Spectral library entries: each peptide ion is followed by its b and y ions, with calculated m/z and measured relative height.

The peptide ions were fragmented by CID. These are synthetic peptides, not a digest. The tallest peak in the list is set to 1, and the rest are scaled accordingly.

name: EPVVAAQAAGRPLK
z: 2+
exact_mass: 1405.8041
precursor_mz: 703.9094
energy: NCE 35
mz: [227.103,260.197,326.171,357.250,425.239,456.275,491.793,496.277,513.351,541.327,567.314,570.372,574.315,630.857,639.388,641.409,695.372,712.446,766.409,837.446,840.505,894.468,911.542,982.579,1050.569,1081.648,1147.622,1180.716,1260.706]
I: [0.01,0.01,0.02,0.06,0.01,0.01,0.02,0.02,0.02,0.03,0.02,0.08,0.01,0.01,0.11,0.08,1.00,0.06,0.01,0.02,0.07,0.01,0.11,0.10,0.06,0.03,0.01,0.01,0.03]
assignment: ["b2","y2","b3","y3","b4","y9++","y10++","b5","y4","y11++","b6","y5","b12++","b13++","y13++","y6","b7","y7","b8","b9","y8","b10","y9","y10","b11","y11","b12","y12","b13"]

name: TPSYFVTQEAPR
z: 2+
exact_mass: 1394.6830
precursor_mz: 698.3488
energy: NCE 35
mz: [199.108,272.172,286.140,343.209,351.182,400.717,449.203,472.251,474.251,555.783,596.271,599.299,600.310,647.825,701.358,796.388,800.426,924.446,947.495,1053.489,1110.558,1124.526,1197.590,1221.579,1294.643]
I: [0.02,0.28,0.05,0.28,0.01,0.01,0.14,0.27,0.05,0.02,0.22,0.06,0.33,0.53,0.06,0.07,0.82,0.08,1.00,0.17,0.24,0.30,0.29,0.08,0.01]
assignment: ["b2","y2","b3","y3","y6++","y7++","b4","y4","y8++","y9++","b5","y10++","y5","y11++","y6","b7","y7","b8","y8","b9","y9","b10","y10","b11","y11"]

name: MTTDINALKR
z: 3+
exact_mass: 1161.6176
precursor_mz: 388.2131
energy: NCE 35
mz: [152.111,175.119,208.653,233.095,244.171,301.193,303.214,334.143,357.735,415.248,416.298,449.170,465.772,487.335,494.760,516.296,562.254,601.378,676.297,714.462,747.334,829.489,860.418,930.537]
I: [0.01,0.02,0.01,0.15,0.01,0.01,0.01,0.01,0.13,0.08,0.02,0.02,0.98,0.01,0.01,1.00,0.01,0.01,0.01,0.01,0.01,0.01,0.01,0.01]
assignment: ["y2++","y1","y3++","b2","y4++","y5++","y2","b3","y6++","y7++","y3","b4","y8++","y4","b9++","y9++","b5","y5","b6","y6","b7","y7","b8","y8"]

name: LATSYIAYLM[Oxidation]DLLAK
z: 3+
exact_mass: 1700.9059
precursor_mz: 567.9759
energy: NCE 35
mz: [166.121,185.128,218.150,280.176,286.176,331.234,353.694,373.208,410.236,444.318,491.768,527.286,536.271,559.345,583.828,649.356,665.360,706.380,720.393,759.400,819.464,883.456,982.528,996.540,1053.565,1166.649,1258.602,1371.687]
I: [0.01,0.01,0.31,0.01,0.02,0.29,0.20,0.01,0.55,0.05,0.71,0.18,0.13,1.00,0.01,0.06,0.04,0.88,0.07,0.09,0.31,0.03,0.11,0.01,0.02,0.01,0.01,0.01]
assignment: ["y3++","b2","y2","y5++","b3","y3","y6++","b4","y7++","y4","y8++","y9++","b5","y5","y10++","b6","y11++","y6","b7","y13++","y7","b8","y8","b9","y9","y10","b11","b12"]

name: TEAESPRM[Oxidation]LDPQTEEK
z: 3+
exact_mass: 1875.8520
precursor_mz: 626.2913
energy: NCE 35
mz: [203.103,231.098,276.155,302.135,366.182,386.185,405.198,423.696,431.177,480.238,506.246,516.245,518.209,573.758,615.262,631.806,634.304,680.332,723.848,731.357,736.838,771.363,788.370,801.359,823.888,846.384,865.881,888.409,918.399,959.468,1031.483,1106.503,1146.510,1371.621,1446.689]
I: [0.03,0.07,0.01,0.02,0.01,0.01,0.01,0.01,0.01,0.01,0.01,0.01,0.01,0.06,0.03,0.01,0.01,0.07,0.12,0.08,0.01,0.01,0.14,0.01,1.00,0.01,0.01,0.03,0.01,0.01,0.01,0.01,0.01,0.01,0.01]
assignment: ["y3++","b2","y2","b3","y6++","b7++","y3","y7++","b4","y8++","y4","b9++","b5","b10++","b6","y10++","y5","y11++","y12++","y6","b13++","b7","y13++","b14++","y14++","y7","b15++","y15++","b8","y8","b9","y9","b10","b12","y12"]

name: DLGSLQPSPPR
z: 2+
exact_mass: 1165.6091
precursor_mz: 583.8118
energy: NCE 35
mz: [175.119,229.118,272.172,277.158,286.140,341.188,369.224,373.172,441.246,456.257,469.756,486.256,526.298,553.309,614.314,681.368,711.367,794.452,798.399,881.484,895.452,938.505,992.505]
I: [0.01,0.03,0.01,0.01,0.02,0.01,0.17,0.06,0.01,0.03,0.13,0.14,0.02,1.00,0.51,0.27,0.02,0.09,0.12,0.03,0.01,0.08,0.01]
assignment: ["y1","b2","y2","y5++","b3","y6++","y3","b4","y8++","y4","y9++","b5","y10++","y5","b6","y6","b7","y7","b8","y8","b9","y9","b10"]

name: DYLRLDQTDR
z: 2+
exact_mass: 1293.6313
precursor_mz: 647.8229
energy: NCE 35
mz: [279.098,290.146,317.643,331.187,374.185,391.194,392.182,452.236,503.254,508.778,519.252,548.283,560.767,590.309,634.279,661.367,747.363,776.394,903.464,904.452,1005.500,1016.548,1120.527]
I: [0.02,0.01,0.01,0.01,0.01,0.01,0.01,0.01,0.01,0.02,0.29,0.03,0.01,1.00,0.05,0.06,0.07,0.34,0.01,0.02,0.06,0.01,0.22]
assignment: ["b2","y2","y5++","b5++","y6++","y3","b3","y7++","b8++","y8++","y4","b4","b9++","y9++","y5","b5","y6","b6","y7","b7","b8","y8","b9"]

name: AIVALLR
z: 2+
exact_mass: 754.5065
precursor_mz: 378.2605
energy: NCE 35
mz: [175.119,185.128,236.666,284.197,286.200,288.203,342.742,355.234,401.287,468.318,472.324,571.393,581.402,684.477]
I: [0.02,0.45,0.01,0.18,0.20,0.08,0.02,0.09,0.16,0.06,0.45,1.00,0.02,0.01]
assignment: ["y1","b2","y4++","b3","y5++","y2","y6++","b4","y3","b5","y4","y5","b6","y6"]

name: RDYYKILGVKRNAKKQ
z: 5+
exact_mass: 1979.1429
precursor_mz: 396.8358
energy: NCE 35
mz: [135.094,138.089,147.076,202.137,218.103,237.655,272.135,275.171,291.519,294.677,299.635,324.542,337.187,363.682,370.210,372.727,381.244,403.266,418.938,420.224,435.199,436.775,461.637,474.303,476.766,486.309,502.956,505.277,514.820,515.991,526.635,554.811,571.362,588.346,598.262,608.688,612.032,618.859,627.904,691.951,726.357,744.448,773.483,789.449,839.441,853.497,855.015,872.542,952.525,1009.547,1108.615]
I: [0.01,0.01,0.13,0.01,0.01,0.01,1.00,0.04,0.03,0.01,0.13,0.06,0.01,0.04,0.07,0.07,0.20,0.03,0.01,0.30,0.45,0.34,0.69,0.02,0.10,0.06,0.04,0.11,0.49,0.38,0.02,0.25,0.22,0.01,0.38,0.01,0.02,0.13,0.16,0.01,0.15,0.01,0.01,0.01,0.01,0.01,0.01,0.01,0.01,0.01,0.01]
assignment: ["y3+++","y2++","y1","y3++","b3++","y4++","b2","y2","y7+++","y5++","b4++","y8+++","b8+++","b5++","b9+++","y6++","y10+++","y3","y11+++","b6++","b3","y7++","y12+++","y4","b7++","y8++","b12+++","b8++","y9++","y13+++","b13+++","b9++","y10++","y5","b4","y15+++","b15+++","b10++","y11++","y12++","b5","y6","y13++","b13++","b6","b14++","y14++","y7","b7","b8","b9"]

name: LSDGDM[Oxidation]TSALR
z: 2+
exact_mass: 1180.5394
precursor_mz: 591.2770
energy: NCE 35
mz: [175.119,201.123,274.164,288.203,316.150,347.681,359.240,373.172,405.195,433.705,446.272,488.199,491.219,534.735,547.320,635.234,694.355,736.282,809.382,823.314,866.404,894.351,981.431,1007.435,1068.463]
I: [0.10,0.17,0.01,0.24,0.08,0.03,0.28,0.04,0.04,0.07,0.50,0.27,0.76,0.74,0.56,0.08,0.56,0.06,0.25,0.04,0.63,0.06,1.00,0.11,0.27]
assignment: ["y1","b2","y5++","y2","b3","y6++","y3","b4","y7++","y8++","y4","b5","y9++","y10++","y5","b6","y6","b7","y7","b8","y8","b9","y9","b10","y10"]

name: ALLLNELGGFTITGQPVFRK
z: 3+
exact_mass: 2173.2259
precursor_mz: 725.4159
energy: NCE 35
mz: [298.213,303.214,323.705,411.297,416.245,450.282,466.769,523.311,525.340,549.351,573.835,646.404,647.369,654.382,675.880,704.391,760.933,767.466,774.462,824.488,825.454,831.484,882.476,932.531,939.018,995.560,1014.568,1028.578,1045.615,1052.102,1129.625,1146.663,1242.709,1343.757,1350.753,1400.778,1407.774]
I: [0.10,0.01,0.01,0.05,0.01,0.01,0.01,0.01,0.02,0.01,0.01,0.01,0.02,0.04,0.06,0.47,0.36,0.02,0.01,0.01,0.22,0.01,1.00,0.01,0.71,0.59,0.01,0.01,0.01,0.01,0.01,0.01,0.01,0.01,0.01,0.01,0.01]
assignment: ["b3","y2","y5++","b4","y7++","y3","y8++","y9++","b5","y4","y10++","y5","y11++","b6","y12++","y13++","y14++","b7","y6","b8","y15++","y7","y16++","y8","y17++","y18++","b19++","b10","y9","y19++","b11","y10","b12","b13","y12","b14","y13"]

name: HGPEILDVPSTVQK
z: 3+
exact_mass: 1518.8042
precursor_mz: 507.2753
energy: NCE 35
mz: [147.113,195.088,211.095,238.147,267.637,275.171,292.140,324.179,330.190,374.240,379.724,381.693,421.183,431.227,437.237,475.287,479.753,493.779,523.269,534.267,550.322,562.320,573.793,614.843,623.327,647.351,659.372,663.369,687.357,758.441,762.378,861.446,873.468,958.499,986.552,1045.531,1099.636,1146.579,1245.647]
I: [0.01,0.01,0.01,0.01,0.01,0.01,0.01,0.09,0.50,0.01,0.07,0.15,0.03,0.71,0.05,0.05,0.06,0.06,0.01,0.13,0.01,0.05,0.02,0.03,0.02,0.09,1.00,0.01,0.08,0.03,0.49,0.23,0.07,0.01,0.01,0.01,0.01,0.01,0.01]
assignment: ["y1","b2","b4++","y4++","b5++","y2","b3","b6++","y6++","y3","y7++","b7++","b4","b8++","y8++","y4","b9++","y9++","b10++","b5","y10++","y5","b11++","y11++","b12++","b6","y6","y12++","b13++","y7","b7","b8","y8","b9","y9","b10","y10","b11","b12"]

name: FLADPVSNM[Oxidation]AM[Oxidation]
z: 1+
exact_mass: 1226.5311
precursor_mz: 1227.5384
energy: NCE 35
mz: [384.126,447.224,498.169,544.277,585.201,643.345,684.269,730.377,781.322,844.420,896.349,967.386,991.455,1062.492,1080.470]
I: [0.03,0.02,0.10,0.01,0.38,0.18,0.01,0.13,1.00,0.19,0.32,0.19,0.43,0.70,0.02]
assignment: ["y3","b4","y4","b5","y5","b6","y6","b7","y7","b8","y8","y9","b9","b10","y10"]